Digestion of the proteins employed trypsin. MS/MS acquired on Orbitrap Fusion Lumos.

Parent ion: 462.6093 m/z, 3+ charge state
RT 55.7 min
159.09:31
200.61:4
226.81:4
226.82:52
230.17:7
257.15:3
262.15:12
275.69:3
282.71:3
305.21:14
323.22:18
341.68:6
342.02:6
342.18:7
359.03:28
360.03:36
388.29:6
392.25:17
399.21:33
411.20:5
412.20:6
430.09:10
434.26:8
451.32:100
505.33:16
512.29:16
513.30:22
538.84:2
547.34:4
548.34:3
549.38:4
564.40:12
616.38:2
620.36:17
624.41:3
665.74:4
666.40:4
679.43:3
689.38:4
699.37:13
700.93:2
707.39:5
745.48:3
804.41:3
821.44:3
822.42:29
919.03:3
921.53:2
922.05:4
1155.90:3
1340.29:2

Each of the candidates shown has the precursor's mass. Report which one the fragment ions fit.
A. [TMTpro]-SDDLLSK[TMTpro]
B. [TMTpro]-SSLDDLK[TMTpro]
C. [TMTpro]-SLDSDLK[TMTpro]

Select C ([TMTpro]-SLDSDLK[TMTpro]). The b and y ion matches total 2 for A, 7 for B and 9 for C.

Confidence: 98%
Ions assigned:
282.71,y2++
305.21,intact tag
392.25,b1
451.32,y1
505.33,b2
564.40,y2
620.36,b3
679.43,y3
689.38,b4-H2O
707.39,b4
804.41,b5-H2O
822.42,b5